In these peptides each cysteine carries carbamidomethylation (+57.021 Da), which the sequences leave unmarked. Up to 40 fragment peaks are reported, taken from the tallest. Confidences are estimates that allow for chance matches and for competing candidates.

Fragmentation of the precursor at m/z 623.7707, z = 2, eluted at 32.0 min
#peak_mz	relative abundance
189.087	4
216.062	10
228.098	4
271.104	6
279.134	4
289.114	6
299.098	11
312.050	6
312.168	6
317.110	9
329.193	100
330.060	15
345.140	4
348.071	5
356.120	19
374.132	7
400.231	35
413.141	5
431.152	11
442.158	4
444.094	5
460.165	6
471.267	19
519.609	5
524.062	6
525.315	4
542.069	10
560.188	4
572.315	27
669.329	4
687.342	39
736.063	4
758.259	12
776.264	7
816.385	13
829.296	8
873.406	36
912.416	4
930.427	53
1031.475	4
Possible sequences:
  (carb)-GDTGGEDTAAPGR, 0.99
Modifications: carbamylation on the N-terminus | Precursor mass error: +3.7 ppm | Matched intensity: 83% | Residues the ladder does not order: G1-D2, P11-R13
Peak identities:
329.193,y3+
400.231,y4+
471.267,y5+
572.315,y6+
687.342,y7+
816.385,y8+
873.406,y9+
930.427,y10+
1031.475,y11+
216.062,b2+
317.110,b3+
374.132,b4+
431.152,b5+
776.264,b8+
312.168,y3-NH3+
669.329,y7-H2O+
912.416,y10-H2O+
299.098,b3-H2O+
356.120,b4-H2O+
413.141,b5-H2O+
758.259,b8-H2O+
829.296,b9-H2O+
289.114,a3+
345.140,internal TGGE

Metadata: In terms of species, the sample is from Homo sapiens. Sample conditions: run type: fraction series; material: cell lysate tryptic digest; method: 2D SCX-RP UHPLC-MS/MS, short gradients; fraction: SCX flow-through. For digestion, trypsin was used. MS2 fragmentation method: HCD.